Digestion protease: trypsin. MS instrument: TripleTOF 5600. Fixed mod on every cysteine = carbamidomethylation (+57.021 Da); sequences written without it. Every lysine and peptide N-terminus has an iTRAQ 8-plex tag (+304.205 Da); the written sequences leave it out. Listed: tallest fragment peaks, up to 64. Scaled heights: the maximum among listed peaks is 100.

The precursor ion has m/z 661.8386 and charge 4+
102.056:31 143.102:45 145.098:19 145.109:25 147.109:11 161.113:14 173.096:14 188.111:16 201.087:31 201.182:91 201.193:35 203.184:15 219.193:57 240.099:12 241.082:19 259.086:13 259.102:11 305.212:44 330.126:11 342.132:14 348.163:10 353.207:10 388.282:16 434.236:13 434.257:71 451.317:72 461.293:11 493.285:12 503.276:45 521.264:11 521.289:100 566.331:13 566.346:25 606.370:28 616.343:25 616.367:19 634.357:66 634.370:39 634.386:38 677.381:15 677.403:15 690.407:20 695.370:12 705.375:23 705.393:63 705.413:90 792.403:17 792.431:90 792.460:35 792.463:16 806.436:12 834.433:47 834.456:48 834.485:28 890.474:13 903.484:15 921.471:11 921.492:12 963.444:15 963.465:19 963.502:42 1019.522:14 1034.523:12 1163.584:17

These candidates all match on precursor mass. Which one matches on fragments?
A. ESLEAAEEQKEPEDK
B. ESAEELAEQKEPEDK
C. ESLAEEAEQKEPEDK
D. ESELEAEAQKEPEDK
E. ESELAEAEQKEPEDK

C, which is ESLAEEAEQKEPEDK. b and y ions matched in the spectrum: 12 for A, 11 for B, 14 for C, 10 for D and 12 for E.

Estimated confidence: 99%
Identified fragments: {"immonium E": 102.056, "int. AE-CO": 173.096, "int. AE": 201.087, "cleaved tag": 305.212, "int. AEE": 330.126, "int. PED": 342.132, "b1": 434.257, "y1": 451.317, "a2": 493.285, "b2-H2O": 503.276, "b2": 521.289, "y2": 566.346, "a3": 606.370, "b3-H2O": 616.367, "b3": 634.370, "y3-H2O": 677.381, "y6++": 677.403, "int. EQK": 690.407, "y3": 695.370, "b4": 705.413, "y4": 792.431, "b5": 834.456, "y5-H2O": 903.484, "y5": 921.492, "b6": 963.502, "b7": 1034.523, "b8": 1163.584}